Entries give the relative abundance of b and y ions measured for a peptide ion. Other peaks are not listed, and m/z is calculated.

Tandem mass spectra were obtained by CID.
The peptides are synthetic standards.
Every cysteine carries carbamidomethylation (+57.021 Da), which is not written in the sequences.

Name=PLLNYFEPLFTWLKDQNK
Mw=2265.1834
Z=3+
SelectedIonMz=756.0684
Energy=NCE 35
316.672:2 = y5(2+)
324.228:5 = b3
373.214:2 = y6(2+)
389.214:4 = y3
438.271:6 = b4
466.253:2 = y7(2+)
504.241:9 = y4
516.777:3 = y8(2+)
590.311:2 = y9(2+)
601.334:9 = b5
632.336:9 = y5
646.854:2 = y10(2+)
695.380:25 = y11(2+)
745.420:12 = y6
748.403:9 = b6
759.901:2 = y12(2+)
833.435:58 = y13(2+)
877.445:9 = b7
914.967:38 = y14(2+)
931.500:11 = y7
971.989:55 = y15(2+)
974.498:2 = b8
1003.525:1 = b16(2+)
1028.531:100 = y16(2+)
1032.547:6 = y8
1060.546:5 = b17(2+)
1085.073:8 = y17(2+)
1087.582:4 = b9
1179.616:3 = y9
1234.651:2 = b10
1335.698:2 = b11
1389.753:5 = y11
//

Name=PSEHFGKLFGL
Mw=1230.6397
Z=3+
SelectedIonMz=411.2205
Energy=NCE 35
132.102:21 = y1
185.092:3 = b2
189.123:18 = y2
226.100:12 = b4(2+)
289.189:6 = y5(2+)
299.635:6 = b5(2+)
314.135:6 = b3
317.700:9 = y6(2+)
336.192:15 = y3
391.234:38 = y7(2+)
392.193:32 = b7(2+)
449.276:15 = y4
451.194:41 = b4
459.763:32 = y8(2+)
522.269:12 = b9(2+)
524.285:29 = y9(2+)
550.780:62 = b10(2+)
567.801:100 = y10(2+)
577.371:35 = y5
634.392:32 = y6
781.461:9 = y7
//

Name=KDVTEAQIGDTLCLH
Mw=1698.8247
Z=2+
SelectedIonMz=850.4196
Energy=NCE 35
244.129:5 = b2
269.161:15 = y2
343.198:5 = b3
408.189:3 = y7(2+)
429.191:15 = y3
443.237:5 = b8(2+)
444.245:8 = b4
471.748:5 = b9(2+)
529.262:5 = b10(2+)
542.276:13 = y4
564.279:3 = y10(2+)
573.288:15 = b5
579.786:18 = b11(2+)
628.801:5 = y11(2+)
636.328:5 = b12(2+)
643.323:54 = y5
644.325:28 = b6
716.343:26 = b13(2+)
728.859:10 = y13(2+)
758.350:26 = y6
772.384:31 = b7
772.885:21 = b14(2+)
786.372:33 = y14(2+)
815.372:100 = y7
885.468:56 = b8
928.456:51 = y8
942.489:10 = b9
1056.514:18 = y9
1057.516:49 = b10
1127.551:54 = y10
1158.564:8 = b11
1256.594:13 = y11
1271.648:13 = b12
1357.642:15 = y12
1431.678:13 = b13
1456.710:23 = y13
1544.762:56 = b14
1571.737:8 = y14
//